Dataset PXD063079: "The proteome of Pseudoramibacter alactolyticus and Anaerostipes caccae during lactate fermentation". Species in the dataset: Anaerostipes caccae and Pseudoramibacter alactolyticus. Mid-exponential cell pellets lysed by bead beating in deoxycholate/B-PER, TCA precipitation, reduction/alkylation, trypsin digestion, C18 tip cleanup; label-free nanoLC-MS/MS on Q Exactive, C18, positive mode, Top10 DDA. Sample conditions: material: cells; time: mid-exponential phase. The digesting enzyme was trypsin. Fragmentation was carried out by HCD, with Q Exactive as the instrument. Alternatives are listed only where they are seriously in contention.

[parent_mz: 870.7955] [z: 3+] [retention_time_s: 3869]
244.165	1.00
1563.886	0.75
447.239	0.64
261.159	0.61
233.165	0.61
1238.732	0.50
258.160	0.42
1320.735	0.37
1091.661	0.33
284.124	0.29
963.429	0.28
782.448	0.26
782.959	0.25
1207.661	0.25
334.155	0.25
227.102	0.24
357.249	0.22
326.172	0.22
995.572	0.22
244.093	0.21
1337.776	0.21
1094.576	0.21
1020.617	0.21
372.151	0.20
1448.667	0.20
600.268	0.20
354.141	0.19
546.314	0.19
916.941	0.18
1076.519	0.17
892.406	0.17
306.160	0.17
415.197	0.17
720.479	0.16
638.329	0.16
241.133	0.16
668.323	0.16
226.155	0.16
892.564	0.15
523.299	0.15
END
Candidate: IFWVEQNEPEVFAQTAHILLPK via the M+1 peak
Assignment confidence: toss-up, 55%
Other candidates: IFWVEQN(deam)EPEVFAQTAHILLPK [long shot, 25%]; IFWVEQ(deam)NEPEVFAQTAHILLPK [long shot, 10%]
Source protein: Xylulose kinase (xylB, E6MJL9); Neutral mass: 2609.365 Da (M+1 peak)
Annotation (top candidate): 244.165 -> y(2), 1563.886 -> y(14), 447.239 -> b(3), 261.159 -> b(2), 233.165 -> a(2), 1238.732 -> y(11), 1091.661 -> y(10), 782.448 -> y(14)^2+, 334.155 -> internal-FW, 227.102 -> internal-EP, 357.249 -> y(3), 326.172 -> internal-PEV, 244.093 -> internal-NE, 1337.776 -> y(12), 1020.617 -> y(9), 372.151 -> internal-EQN, 354.141 -> internal-EQN-H2O, 546.314 -> b(4), 306.160 -> internal-FW-CO, 415.197 -> internal-WVE, 720.479 -> y(6), 226.155 -> y(2)-H2O, 892.564 -> y(8)